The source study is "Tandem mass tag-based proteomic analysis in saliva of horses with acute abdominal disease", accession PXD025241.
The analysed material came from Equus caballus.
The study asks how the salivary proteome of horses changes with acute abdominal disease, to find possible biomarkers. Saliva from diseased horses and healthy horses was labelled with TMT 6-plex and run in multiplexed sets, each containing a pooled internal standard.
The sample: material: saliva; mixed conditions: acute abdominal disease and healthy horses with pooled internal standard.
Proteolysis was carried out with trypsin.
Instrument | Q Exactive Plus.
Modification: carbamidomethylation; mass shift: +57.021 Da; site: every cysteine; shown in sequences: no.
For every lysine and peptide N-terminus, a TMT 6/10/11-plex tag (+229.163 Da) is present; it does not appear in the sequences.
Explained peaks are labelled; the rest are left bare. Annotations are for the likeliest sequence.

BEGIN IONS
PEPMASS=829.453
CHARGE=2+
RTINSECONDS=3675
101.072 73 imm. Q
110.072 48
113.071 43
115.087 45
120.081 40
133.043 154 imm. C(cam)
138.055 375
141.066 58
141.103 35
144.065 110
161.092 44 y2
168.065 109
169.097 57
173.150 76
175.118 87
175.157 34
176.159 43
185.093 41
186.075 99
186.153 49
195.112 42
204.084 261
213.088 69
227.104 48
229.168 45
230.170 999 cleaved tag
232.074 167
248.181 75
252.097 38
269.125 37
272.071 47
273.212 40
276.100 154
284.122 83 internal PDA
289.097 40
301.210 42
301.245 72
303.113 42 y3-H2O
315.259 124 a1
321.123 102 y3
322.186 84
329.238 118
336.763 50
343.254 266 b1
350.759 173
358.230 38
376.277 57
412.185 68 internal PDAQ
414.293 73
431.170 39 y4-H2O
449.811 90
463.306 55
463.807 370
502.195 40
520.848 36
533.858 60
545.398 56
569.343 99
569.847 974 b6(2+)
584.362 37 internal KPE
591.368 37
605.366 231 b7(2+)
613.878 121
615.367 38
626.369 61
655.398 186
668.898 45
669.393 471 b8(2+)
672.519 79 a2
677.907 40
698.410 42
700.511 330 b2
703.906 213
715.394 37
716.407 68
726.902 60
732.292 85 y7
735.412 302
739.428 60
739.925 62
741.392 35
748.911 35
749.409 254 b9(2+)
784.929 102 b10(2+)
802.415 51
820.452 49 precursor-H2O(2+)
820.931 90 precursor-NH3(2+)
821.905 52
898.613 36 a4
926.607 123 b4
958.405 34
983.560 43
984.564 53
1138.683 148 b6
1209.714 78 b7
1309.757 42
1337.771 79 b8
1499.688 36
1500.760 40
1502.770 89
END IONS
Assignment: LKPEPDAQCAA
Chance of being right: 0.99
Mods: only the fixed ones
Backbone bonds with an ion: 8 of 10
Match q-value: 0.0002
Measured neutral mass: 1656.891 Da
Order taken from the database: P3-E4, P5-D6